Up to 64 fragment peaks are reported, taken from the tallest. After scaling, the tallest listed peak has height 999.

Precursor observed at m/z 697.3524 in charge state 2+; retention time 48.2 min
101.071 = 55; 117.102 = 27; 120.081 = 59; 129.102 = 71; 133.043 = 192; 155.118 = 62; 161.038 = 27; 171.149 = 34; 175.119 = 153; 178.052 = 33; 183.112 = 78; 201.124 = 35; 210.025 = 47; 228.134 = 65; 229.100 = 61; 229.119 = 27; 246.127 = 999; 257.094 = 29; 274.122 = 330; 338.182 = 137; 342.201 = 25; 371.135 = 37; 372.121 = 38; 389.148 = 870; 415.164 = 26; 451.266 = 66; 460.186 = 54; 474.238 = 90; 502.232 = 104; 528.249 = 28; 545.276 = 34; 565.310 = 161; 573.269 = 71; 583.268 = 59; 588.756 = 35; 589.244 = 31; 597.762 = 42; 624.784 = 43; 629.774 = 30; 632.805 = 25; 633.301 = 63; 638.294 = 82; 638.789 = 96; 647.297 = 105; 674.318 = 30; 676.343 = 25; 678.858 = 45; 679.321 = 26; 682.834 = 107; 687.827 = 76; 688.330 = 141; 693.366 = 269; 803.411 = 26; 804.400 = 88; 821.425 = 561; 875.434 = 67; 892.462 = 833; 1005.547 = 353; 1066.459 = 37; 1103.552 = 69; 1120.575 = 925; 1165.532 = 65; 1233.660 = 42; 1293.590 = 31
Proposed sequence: C(cam)LDLAQQNLYR
Confidence in the match: moderate, 80%
Lower-ranked matches: C(cam)LDIAQQNLYR (very low, 5%)
The sequence fits with Ile and with Leu.
Observed mass: 1392.690 Da
Ions assigned for the first candidate: Imm-Q = 101.071, a(1) = 133.043, y(1) = 175.119, int(LD-CO) = 201.124, int(NL) = 228.134, int(LD) = 229.119, a(2) = 246.127, b(2) = 274.122, y(2) = 338.182, int(LDL) = 342.201, b(3)-H2O = 371.135, b(3) = 389.148, y(3) = 451.266, a(4) = 474.238, b(4) = 502.232, a(5) = 545.276, y(4) = 565.310, b(5) = 573.269, y(5)-NH3 = 676.343, y(5) = 693.366, y(6)-NH3 = 804.400, y(6) = 821.425, y(7)-NH3 = 875.434, y(7) = 892.462, y(8) = 1005.547, y(9)-NH3 = 1103.552, y(9) = 1120.575, y(10) = 1233.660

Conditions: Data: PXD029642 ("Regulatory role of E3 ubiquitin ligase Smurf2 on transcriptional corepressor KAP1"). The biological material was derived from Homo sapiens. The sample: strain: HEK293T; material: cells; genotype: FLAG-KAP1 overexpression. The peptides result from digestion with trypsin. MS instrument: Q Exactive | fragmentation: HCD.